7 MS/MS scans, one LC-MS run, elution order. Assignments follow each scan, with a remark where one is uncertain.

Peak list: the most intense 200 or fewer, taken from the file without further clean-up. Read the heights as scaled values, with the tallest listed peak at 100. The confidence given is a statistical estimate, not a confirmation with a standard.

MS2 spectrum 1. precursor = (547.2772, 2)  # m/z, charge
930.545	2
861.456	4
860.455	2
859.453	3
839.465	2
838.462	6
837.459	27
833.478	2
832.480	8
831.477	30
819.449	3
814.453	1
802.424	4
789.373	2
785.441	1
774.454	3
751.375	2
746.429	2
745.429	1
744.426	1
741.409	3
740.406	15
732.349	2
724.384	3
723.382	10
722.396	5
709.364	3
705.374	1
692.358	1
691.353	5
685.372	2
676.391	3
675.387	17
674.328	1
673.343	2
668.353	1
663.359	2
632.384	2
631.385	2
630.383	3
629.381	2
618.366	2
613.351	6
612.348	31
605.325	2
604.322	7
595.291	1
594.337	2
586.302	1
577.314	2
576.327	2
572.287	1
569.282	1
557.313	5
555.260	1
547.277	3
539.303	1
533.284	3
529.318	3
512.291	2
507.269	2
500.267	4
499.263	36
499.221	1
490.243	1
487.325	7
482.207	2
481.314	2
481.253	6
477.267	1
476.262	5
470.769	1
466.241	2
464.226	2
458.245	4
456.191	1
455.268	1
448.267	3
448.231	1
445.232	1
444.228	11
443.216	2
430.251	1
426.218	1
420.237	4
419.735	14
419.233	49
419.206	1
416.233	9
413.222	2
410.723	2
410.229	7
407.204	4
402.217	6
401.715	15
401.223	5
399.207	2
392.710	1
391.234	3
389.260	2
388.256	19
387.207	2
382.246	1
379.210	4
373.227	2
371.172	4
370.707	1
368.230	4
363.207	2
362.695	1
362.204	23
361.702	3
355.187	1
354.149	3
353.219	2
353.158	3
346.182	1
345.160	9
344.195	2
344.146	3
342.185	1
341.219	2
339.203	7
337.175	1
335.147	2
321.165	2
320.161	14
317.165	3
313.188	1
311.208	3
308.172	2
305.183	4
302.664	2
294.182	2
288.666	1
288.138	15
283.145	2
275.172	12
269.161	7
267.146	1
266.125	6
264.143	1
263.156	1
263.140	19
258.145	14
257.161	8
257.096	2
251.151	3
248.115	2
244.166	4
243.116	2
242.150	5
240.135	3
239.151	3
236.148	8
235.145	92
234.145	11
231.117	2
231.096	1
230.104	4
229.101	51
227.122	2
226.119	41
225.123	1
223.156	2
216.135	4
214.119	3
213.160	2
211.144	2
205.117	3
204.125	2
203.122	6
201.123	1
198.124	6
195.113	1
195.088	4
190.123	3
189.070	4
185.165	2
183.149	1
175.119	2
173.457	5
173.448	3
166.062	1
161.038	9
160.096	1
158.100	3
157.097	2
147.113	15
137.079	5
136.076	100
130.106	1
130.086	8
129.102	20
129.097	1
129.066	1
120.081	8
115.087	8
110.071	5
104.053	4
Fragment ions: 229.101 [a2], 419.233 [y8++], 499.263 [y5], 612.348 [y6], 837.459 [y8], 362.204 [y4], 129.102 [y1-H2O], 740.406 [y7], 147.113 [y1], 419.735 [y8++ isotope], 234.145 [y2], 723.382 [y7-NH3], 130.086 [y1-NH3], 339.203 [IPQ internal], 604.322 [PQIHGA internal], 410.229 [y8-H2O++], 838.462 [y8 isotope], 613.351 [y6 isotope], 266.125 [HGA internal], 481.253 [y5-H2O], 722.396 [y7-H2O], 476.262 [PQIH internal], 110.071 [imm. H], 500.267 [y5 isotope], 305.183 [y3], 379.210 [QIH internal], 216.135 [y2-H2O], 230.104 [a2 isotope], 420.237 [y8++ 2nd isotope], 741.409 [y7 isotope], 533.284 [PQIHG internal], 354.149 [b3], 353.158 [HGAS internal], 361.702 [y7-H2O++], 819.449 [y8-H2O], 547.277 [precursor++], 724.384 [y7-NH3 isotope], 410.723 [y8-NH3++], 732.349 [b6], 482.207 [b4], 363.207 [y4 isotope], 594.337 [y6-H2O], 789.373 [b7], 257.096 [b2], 308.172 [IHG internal], 344.195 [y4-H2O], 839.465 [y8 2nd isotope], 605.325 [PQIHGA internal isotope], 595.291 [b5], 477.267 [PQIH internal isotope], 370.707 [y7++], 130.106 [y1-H2O isotope]
Suggested sequence: C[Pyro-carbamidomethyl]IPQIHGASK (more likely than not)
Precursor neutral mass: 1092.540 Da

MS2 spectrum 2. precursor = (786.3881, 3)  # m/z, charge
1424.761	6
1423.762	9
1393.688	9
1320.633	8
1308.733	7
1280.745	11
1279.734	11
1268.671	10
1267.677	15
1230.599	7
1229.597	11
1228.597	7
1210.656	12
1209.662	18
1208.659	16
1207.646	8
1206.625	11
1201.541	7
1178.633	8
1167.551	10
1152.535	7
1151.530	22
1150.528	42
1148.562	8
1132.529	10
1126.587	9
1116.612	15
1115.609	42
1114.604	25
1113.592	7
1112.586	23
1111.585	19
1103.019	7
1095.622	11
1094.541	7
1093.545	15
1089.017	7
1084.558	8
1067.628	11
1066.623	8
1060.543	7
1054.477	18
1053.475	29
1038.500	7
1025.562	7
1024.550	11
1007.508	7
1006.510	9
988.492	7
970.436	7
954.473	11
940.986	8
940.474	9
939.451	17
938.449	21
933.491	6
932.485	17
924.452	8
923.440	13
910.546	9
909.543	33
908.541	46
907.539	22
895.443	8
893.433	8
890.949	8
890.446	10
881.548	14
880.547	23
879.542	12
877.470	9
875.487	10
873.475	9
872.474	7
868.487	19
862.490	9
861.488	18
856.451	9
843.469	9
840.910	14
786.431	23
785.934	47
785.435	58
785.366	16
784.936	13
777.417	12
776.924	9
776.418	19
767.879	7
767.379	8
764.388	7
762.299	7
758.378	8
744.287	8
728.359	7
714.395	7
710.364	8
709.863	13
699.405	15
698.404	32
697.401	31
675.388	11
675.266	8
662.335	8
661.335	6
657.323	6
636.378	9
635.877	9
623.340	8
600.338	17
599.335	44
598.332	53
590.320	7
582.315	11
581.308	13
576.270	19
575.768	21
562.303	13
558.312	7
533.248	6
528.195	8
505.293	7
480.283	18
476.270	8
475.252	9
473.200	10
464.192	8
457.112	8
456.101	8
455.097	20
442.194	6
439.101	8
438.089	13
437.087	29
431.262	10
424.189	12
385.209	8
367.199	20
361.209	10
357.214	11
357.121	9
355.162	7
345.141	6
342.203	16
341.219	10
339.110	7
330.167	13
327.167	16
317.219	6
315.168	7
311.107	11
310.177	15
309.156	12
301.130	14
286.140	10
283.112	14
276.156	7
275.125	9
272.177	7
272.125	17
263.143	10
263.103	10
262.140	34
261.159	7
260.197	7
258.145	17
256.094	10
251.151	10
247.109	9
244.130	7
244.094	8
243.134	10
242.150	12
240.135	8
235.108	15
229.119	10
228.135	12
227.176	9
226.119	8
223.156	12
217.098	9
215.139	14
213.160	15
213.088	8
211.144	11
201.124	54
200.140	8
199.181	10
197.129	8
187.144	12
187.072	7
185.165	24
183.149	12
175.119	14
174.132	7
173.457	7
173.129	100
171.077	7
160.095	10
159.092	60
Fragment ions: 367.199 [y3], 480.283 [y4], 235.108 [a2], 310.177 [y2], 840.910 [y15++], 709.863 [y13++], 263.103 [b2], 890.446 [y16++], 890.949 [y16++ isotope], 710.364 [y13++ isotope], 758.378 [y6], 767.379 [y14++], 767.879 [y14++ isotope]
Suggested sequence: FDNSLVFDGKSTVSTYDIGYK via the M+1 peak (more likely than not)
Precursor neutral mass: 2356.142 Da (M+1 peak)

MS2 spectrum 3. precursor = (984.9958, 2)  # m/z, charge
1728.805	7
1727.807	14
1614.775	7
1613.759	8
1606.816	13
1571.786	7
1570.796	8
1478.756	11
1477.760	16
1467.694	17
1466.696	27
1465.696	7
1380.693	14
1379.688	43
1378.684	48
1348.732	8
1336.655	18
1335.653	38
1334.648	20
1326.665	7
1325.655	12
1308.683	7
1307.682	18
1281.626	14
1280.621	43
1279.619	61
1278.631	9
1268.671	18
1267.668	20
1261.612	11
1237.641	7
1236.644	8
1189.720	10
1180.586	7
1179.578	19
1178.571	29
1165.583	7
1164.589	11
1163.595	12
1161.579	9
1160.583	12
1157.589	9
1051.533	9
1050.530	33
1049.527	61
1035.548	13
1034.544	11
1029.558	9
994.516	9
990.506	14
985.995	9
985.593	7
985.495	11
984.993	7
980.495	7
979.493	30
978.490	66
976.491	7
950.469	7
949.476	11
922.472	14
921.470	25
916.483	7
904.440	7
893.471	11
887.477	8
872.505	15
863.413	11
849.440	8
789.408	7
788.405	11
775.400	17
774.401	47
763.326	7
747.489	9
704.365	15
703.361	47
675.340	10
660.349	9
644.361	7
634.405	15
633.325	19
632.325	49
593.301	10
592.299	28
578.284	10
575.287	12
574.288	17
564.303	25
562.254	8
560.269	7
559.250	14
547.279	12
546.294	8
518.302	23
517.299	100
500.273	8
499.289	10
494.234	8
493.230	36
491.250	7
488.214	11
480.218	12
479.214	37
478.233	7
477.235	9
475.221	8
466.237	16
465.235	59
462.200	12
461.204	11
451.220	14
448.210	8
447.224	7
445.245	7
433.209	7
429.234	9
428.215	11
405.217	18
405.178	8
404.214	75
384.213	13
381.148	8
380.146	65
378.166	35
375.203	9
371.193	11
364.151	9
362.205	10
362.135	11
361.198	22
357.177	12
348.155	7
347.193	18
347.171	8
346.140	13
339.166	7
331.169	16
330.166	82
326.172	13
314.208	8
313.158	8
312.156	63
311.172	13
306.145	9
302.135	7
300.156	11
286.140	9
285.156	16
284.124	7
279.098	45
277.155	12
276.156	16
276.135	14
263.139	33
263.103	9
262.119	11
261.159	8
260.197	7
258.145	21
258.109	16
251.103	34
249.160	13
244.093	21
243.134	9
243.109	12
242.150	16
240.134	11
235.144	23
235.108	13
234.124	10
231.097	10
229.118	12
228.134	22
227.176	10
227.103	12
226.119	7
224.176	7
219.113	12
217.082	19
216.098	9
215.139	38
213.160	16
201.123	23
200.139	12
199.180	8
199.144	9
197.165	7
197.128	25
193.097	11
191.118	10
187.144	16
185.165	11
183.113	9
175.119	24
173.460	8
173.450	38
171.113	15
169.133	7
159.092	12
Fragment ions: 1335.653 [y11 isotope], 1466.696 [y12 isotope], 175.119 [y1], 361.198 [y2], 1334.648 [y11], 1336.655 [y11 2nd isotope], 1467.694 [y12 2nd isotope], 1035.548 [y8 isotope], 159.092 [imm. W], 1163.595 [y9], 1034.544 [y8], 1164.589 [y9 isotope], 788.405 [y6], 362.205 [y2 isotope], 660.349 [y5], 887.477 [y7], 1465.696 [y12], 789.408 [y6 isotope], 224.176 [b2-H2O], 1165.583 [y9 2nd isotope]
Suggested sequence: KLNFMGNEFVQGLEWR via the M+1 peak (about even); alternatively KLNFMGN[Deamidated]EFVQGLEWR (less likely)
Precursor neutral mass: 1967.977 Da (M+1 peak)

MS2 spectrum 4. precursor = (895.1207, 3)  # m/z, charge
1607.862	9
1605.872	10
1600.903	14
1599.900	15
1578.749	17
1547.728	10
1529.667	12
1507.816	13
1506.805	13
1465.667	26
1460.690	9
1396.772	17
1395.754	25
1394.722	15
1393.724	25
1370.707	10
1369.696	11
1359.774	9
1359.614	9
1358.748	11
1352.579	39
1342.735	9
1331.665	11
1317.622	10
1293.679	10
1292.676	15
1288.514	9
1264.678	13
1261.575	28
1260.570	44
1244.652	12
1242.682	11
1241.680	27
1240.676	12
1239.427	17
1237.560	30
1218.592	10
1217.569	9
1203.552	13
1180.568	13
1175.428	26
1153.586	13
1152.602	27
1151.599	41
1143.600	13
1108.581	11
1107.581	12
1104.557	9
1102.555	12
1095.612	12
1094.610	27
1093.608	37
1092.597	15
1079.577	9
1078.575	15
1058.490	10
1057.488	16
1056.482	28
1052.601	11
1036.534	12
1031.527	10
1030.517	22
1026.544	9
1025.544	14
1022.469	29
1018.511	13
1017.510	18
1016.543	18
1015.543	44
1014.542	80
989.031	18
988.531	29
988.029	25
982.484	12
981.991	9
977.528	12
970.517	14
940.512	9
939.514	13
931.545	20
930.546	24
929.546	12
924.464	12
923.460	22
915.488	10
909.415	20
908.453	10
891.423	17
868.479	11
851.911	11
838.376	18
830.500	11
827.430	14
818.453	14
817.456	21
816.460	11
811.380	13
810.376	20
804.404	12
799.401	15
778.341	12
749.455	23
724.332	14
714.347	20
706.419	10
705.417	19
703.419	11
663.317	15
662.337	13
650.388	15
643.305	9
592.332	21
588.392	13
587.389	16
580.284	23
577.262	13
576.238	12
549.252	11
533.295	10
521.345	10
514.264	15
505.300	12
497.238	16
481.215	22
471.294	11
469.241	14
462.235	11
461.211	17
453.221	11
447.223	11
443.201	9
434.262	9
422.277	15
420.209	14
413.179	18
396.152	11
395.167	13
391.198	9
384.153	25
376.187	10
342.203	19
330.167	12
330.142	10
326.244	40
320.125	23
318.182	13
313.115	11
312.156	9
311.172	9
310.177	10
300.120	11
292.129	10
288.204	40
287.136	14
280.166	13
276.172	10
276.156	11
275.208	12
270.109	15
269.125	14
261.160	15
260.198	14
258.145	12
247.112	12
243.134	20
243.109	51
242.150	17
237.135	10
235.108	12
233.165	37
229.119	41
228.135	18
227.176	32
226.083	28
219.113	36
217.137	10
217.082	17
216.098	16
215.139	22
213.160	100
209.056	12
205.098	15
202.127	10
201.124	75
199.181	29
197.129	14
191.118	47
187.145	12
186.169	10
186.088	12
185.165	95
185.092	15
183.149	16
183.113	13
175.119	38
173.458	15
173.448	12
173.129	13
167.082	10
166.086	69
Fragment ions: 191.118 [a2], 219.113 [b2], 1017.510 [y9], 799.401 [y7], 420.209 [y4], 1180.568 [y10], 662.337 [y6], 1018.511 [y9 isotope], 1264.678 [b12], 258.145 [y2-H2O], 447.223 [b4], 851.911 [y15++], 276.156 [y2], 549.252 [y5], 908.453 [y16++], 1317.622 [y11], 981.991 [y17++], 391.198 [y7-H2O++]
Suggested sequence: AFIDSSVFLGLNTHYFAHLESGEK via the M+1 peak (about even)
Precursor neutral mass: 2682.340 Da (M+1 peak)

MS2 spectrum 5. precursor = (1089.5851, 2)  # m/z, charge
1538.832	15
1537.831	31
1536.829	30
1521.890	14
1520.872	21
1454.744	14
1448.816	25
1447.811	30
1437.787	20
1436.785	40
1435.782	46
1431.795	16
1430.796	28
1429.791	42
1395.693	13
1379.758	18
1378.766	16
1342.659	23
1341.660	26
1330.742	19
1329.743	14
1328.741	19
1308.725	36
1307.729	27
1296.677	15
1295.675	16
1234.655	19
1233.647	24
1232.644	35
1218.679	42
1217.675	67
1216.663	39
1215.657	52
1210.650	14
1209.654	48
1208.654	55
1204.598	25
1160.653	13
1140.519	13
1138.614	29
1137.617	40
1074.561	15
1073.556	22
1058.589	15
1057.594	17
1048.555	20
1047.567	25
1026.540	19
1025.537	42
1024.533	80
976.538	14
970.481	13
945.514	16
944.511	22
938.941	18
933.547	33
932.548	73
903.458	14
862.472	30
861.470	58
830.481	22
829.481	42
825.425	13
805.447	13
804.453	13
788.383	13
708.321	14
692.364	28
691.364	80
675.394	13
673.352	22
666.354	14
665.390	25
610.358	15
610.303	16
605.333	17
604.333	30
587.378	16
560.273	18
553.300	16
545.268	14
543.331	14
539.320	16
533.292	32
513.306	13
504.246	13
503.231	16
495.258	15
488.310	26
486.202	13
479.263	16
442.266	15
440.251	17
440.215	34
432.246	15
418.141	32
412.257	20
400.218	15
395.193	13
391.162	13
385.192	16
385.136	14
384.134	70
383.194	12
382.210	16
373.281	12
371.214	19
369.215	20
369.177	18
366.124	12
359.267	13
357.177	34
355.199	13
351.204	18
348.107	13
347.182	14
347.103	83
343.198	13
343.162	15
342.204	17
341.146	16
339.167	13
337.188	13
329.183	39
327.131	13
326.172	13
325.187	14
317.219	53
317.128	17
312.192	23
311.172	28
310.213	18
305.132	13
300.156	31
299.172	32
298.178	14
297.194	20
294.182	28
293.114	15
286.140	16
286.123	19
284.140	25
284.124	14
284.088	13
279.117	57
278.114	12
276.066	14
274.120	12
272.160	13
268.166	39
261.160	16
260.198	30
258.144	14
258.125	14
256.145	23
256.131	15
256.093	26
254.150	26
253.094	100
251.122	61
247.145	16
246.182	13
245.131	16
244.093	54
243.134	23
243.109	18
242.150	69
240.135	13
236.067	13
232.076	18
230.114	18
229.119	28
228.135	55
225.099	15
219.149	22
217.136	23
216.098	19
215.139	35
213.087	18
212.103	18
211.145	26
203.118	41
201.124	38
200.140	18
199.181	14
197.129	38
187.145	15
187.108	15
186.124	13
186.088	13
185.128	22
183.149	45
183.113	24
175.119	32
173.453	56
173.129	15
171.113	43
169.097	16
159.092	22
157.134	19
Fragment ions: 251.122 [a2], 279.117 [b2], 1215.657 [y12], 829.481 [y8], 1429.791 [y14], 1216.663 [y12 isotope], 1430.796 [y14 isotope], 488.310 [y4], 944.511 [y9], 830.481 [y8 isotope], 1330.742 [y13 2nd isotope], 1328.741 [y13], 1057.594 [y10], 587.378 [y5], 945.514 [y9 isotope], 1431.795 [y14 2nd isotope], 1058.589 [y10 isotope], 1329.743 [y13 isotope], 359.267 [y3], 246.182 [y2]
Suggested sequence: FMLN[Deamidated]GAITLGTLDGANVEIVK via the M+1 peak (highly likely)
Chemical formula: C97H161N23O31S; Precursor neutral mass: 2177.156 Da (M+1 peak); Order not fixed by the main ion series: F1-M2, L3-I7, G10-T11, G14-N16, V20-K21

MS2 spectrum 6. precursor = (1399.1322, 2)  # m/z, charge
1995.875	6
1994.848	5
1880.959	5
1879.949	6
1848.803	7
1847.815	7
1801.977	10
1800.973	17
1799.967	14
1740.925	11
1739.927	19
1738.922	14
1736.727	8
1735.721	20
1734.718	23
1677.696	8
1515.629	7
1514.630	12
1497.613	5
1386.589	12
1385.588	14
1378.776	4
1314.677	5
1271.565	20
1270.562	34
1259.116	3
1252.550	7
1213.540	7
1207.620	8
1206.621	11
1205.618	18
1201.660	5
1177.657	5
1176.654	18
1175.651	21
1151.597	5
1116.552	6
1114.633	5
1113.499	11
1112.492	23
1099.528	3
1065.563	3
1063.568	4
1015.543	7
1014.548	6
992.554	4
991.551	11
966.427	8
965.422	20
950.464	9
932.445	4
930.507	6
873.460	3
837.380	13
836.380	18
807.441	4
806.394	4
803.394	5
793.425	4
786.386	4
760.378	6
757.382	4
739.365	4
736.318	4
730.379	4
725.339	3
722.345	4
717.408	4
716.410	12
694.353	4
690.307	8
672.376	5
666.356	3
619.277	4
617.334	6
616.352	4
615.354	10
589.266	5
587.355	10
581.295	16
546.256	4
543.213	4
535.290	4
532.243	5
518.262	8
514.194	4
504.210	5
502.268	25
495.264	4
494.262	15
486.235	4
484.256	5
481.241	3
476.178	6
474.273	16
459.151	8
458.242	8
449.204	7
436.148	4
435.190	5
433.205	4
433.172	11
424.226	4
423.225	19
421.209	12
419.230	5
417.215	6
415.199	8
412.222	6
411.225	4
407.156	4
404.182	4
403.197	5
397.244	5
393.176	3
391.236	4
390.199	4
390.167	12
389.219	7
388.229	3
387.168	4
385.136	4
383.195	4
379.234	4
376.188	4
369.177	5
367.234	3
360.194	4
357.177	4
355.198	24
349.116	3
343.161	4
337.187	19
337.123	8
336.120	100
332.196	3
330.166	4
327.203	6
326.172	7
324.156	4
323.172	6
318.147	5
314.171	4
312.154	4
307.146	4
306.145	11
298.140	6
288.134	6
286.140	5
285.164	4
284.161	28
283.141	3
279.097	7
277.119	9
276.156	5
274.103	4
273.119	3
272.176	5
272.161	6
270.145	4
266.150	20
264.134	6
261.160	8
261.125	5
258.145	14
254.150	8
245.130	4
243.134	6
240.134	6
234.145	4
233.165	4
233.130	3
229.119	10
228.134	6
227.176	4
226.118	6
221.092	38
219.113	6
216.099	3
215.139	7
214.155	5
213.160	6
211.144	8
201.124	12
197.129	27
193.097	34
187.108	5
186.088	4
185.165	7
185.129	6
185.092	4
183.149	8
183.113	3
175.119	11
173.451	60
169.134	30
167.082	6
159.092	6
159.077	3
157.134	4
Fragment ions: 336.120 [b3], 221.092 [b2], 1270.562 [y12], 193.097 [a2], 284.161 [PVS internal], 502.268 [PVSAF internal], 355.198 [PVSA internal], 1112.492 [y10], 1734.718 [y16], 1271.565 [y12 isotope], 965.422 [y9], 1735.721 [y16 isotope], 266.150 [PVS-H2O internal], 423.225 [y3], 836.380 [y8], 581.295 [y5], 494.262 [y4], 1385.588 [y13], 258.145 [y2-H2O], 837.380 [y8 isotope], 1514.630 [y14], 1386.589 [y13 isotope], 421.209 [a4], 306.145 [SAF internal], 1113.499 [y10 isotope], 615.354 [PVSAFL internal], 950.464 [b9], 337.123 [b3 isotope], 1677.696 [y15], 1736.727 [y16 2nd isotope], 966.427 [y9 isotope], 518.262 [a5], 1848.803 [y17 isotope], 1515.629 [y14 isotope], 1213.540 [y11], 1252.550 [y12-H2O], 326.172 [DLP internal], 389.219 [AFLG internal], 449.204 [b4], 1847.815 [y17], 288.134 [SAF-H2O internal], 435.190 [GTFE internal], 397.244 [LPVS internal], 419.230 [SAFL internal], 1497.613 [y14-NH3], 803.394 [b8], 276.156 [y2], 274.103 [DGT internal], 546.256 [b5], 932.445 [b9-H2O], 385.136 [EN[Ammonia-loss]GT internal], 739.365 [y7], 307.146 [SAF internal isotope], 424.226 [y3 isotope], 495.264 [y4 isotope], 285.164 [PVS internal isotope], 616.352 [PVSAFL internal isotope], 332.196 [AFL internal]
Suggested sequence: GYDLPVSAFLGYEDGTFEN[Ammonia-loss]GTSAFEK (more likely than not)
Precursor neutral mass: 2796.250 Da

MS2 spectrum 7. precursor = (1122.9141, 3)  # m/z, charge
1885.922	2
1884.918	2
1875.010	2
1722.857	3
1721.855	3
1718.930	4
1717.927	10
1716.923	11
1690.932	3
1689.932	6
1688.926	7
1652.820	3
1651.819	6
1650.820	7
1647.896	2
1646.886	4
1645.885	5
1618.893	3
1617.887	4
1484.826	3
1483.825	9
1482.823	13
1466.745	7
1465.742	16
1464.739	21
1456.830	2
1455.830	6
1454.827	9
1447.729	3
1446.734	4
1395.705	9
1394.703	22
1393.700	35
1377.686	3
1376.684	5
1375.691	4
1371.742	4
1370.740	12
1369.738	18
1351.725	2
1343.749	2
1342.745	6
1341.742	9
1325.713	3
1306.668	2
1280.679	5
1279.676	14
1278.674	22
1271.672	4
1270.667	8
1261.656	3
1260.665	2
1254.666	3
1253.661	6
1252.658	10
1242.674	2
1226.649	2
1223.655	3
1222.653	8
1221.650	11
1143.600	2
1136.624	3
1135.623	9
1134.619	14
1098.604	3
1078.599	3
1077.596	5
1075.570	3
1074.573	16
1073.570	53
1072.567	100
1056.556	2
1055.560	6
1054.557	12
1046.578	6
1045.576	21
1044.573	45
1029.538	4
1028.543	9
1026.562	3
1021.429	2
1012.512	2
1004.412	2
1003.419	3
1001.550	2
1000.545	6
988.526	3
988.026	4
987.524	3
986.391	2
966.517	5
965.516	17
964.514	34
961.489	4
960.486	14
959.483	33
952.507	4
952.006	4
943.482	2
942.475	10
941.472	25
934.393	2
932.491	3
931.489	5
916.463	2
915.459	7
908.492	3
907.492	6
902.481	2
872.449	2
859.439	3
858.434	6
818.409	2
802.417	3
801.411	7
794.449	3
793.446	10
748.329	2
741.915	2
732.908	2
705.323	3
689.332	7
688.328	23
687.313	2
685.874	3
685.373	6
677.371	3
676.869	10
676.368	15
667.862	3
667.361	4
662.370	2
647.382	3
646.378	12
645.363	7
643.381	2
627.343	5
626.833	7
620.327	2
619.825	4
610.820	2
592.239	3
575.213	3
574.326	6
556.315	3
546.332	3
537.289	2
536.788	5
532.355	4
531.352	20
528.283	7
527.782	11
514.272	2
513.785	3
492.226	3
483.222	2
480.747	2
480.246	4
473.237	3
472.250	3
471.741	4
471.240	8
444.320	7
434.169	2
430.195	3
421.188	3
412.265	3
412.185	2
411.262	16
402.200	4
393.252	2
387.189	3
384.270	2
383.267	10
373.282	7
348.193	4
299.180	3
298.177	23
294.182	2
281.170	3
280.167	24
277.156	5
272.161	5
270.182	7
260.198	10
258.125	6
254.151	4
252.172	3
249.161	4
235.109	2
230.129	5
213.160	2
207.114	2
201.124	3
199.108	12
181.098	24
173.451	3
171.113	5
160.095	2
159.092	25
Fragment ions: 1072.567 [b10], 1073.570 [b10 isotope], 1044.573 [a10], 1393.700 [y14], 964.514 [y9], 959.483 [b9], 159.092 [imm. W], 941.472 [b9-H2O], 280.167 [PTV-H2O internal], 181.098 [PT-H2O internal], 298.177 [PTV internal], 688.328 [b6], 1394.703 [y14 isotope], 1278.674 [y13], 1464.739 [y15], 1045.576 [a10 isotope], 531.352 [y5], 1369.738 [b13], 965.516 [y9 isotope], 1465.742 [y15 isotope], 411.262 [IPTV internal], 1074.573 [b10 2nd isotope], 676.368 [b13-H2O++], 1134.619 [y11], 1279.676 [y13 isotope], 960.486 [b9 isotope], 1482.823 [b14], 1054.557 [b10-H2O], 646.378 [y6], 1370.740 [b13 isotope], 199.108 [PT internal], 1221.650 [y12], 527.782 [b10-H2O++], 1716.923 [b16], 1717.927 [b16 isotope], 942.475 [b9-H2O isotope], 793.446 [y7], 260.198 [y2], 1252.658 [b12-H2O], 676.869 [b13-H2O++ isotope], 1483.825 [b14 isotope], 1135.623 [y11 isotope], 1341.742 [a13], 1454.827 [a14], 1395.705 [y14 2nd isotope], 1270.667 [b12], 471.240 [b9-H2O++], 1222.653 [y12 isotope], 1650.820 [y16], 528.283 [b10-H2O++ isotope], 444.320 [y4], 645.363 [PTVIYA internal], 689.332 [b6 isotope], 1688.926 [a16], 373.282 [y3], 801.411 [b7], 1466.745 [y15 2nd isotope], 626.833 [b12-H2O++], 258.125 [AW internal], 1455.830 [a14 isotope], 1689.932 [a16 isotope], 907.492 [y8], 1651.819 [y16 isotope], 858.434 [b8], 1253.661 [b12-H2O isotope], 574.326 [PTVIY internal], 685.373 [b13++], 1046.578 [a10 2nd isotope], 1342.745 [a13 isotope], 1055.560 [b10-H2O isotope], 931.489 [a9], 1645.885 [b15], 1280.679 [y13 2nd isotope], 1077.596 [y10], 277.156 [IY internal], 536.788 [b10++], 966.517 [y9 2nd isotope], 171.113 [LG internal], 1376.684 [y14-NH3], 272.161 [LGT internal], 230.129 [AW-CO internal], 532.355 [y5 isotope], 1371.742 [b13 2nd isotope], 1271.672 [b12 isotope], 1646.886 [b15 isotope], 471.741 [b9-H2O++ isotope], 1375.691 [y14-H2O], 1617.887 [a15], 961.489 [b9 2nd isotope], 952.507 [b17++ isotope], 480.246 [b9++], 348.193 [IYA internal], 952.006 [b17++], 1446.734 [y15-H2O], 988.026 [b18++ isotope], 1718.930 [b16 2nd isotope], 249.161 [IY-CO internal], 254.151 [LGT-H2O internal], 1721.855 [y17], 1484.826 [b14 2nd isotope], 421.188 [YAW internal], 1447.729 [y15-H2O isotope], 281.170 [PTV-H2O internal isotope], 1136.624 [y11 2nd isotope], 685.874 [b13++ isotope], 987.524 [b18++], 794.449 [y7 isotope], 412.265 [IPTV internal isotope], 1078.599 [y10 isotope], 647.382 [y6 isotope], 387.189 [TDLG internal], 1722.857 [y17 isotope], 802.417 [b7 isotope], 1075.570 [b10 3rd isotope], 1223.655 [y12 2nd isotope], 1652.820 [y16 2nd isotope], 299.180 [PTV internal isotope], 677.371 [b13-H2O++ 2nd isotope], 492.226 [YAWA internal], 908.492 [y8 isotope], 1618.893 [a15 isotope], 1377.686 [y14-NH3 isotope], 472.250 [b4], 988.526 [b18++ 2nd isotope], 1690.932 [a16 2nd isotope], 201.124 [b2], 1261.656 [y13-NH3], 1254.666 [b12-H2O 2nd isotope], 859.439 [b8 isotope], 932.491 [a9 isotope], 741.915 [b14++], 943.482 [b9-H2O 2nd isotope], 1242.674 [a12], 1885.922 [y18 isotope], 537.289 [b10++ isotope], 480.747 [b9++ isotope], 434.169 [GNFD internal], 235.109 [YA internal], 1456.830 [a14 2nd isotope], 160.095 [imm. W isotope], 1351.725 [b13-H2O], 732.908 [b14-H2O++], 1056.556 [b10-H2O 2nd isotope], 213.160 [VI internal], 1343.749 [a13 2nd isotope], 1260.665 [y13-H2O], 1647.896 [b15 2nd isotope], 207.114 [YA-CO internal], 1884.918 [y18]
Suggested sequence: TVRDTDLGTIPTVIYAWAN[Deamidated]GSGIGNFDSALLK (almost certain)
Chemical formula: C151H236N38O49; Precursor neutral mass: 3365.720 Da; Order not fixed by the main ion series: T1-V2, R3-D4, T5-D6, P11-T12, L31-K32

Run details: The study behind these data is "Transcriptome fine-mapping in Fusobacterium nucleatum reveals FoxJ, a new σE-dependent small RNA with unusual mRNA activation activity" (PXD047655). The sample was obtained from Fusobacterium nucleatum subsp. nucleatum ATCC 23726. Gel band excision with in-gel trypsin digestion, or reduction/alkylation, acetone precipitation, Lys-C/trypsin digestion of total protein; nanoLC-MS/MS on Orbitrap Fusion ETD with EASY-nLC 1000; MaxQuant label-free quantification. Recorded for this sample: strain: ATCC 23726; material: cells; genome: NZ_CP028109.1. Protease: trypsin. Fragmentation by HCD; spectra measured on Orbitrap Fusion.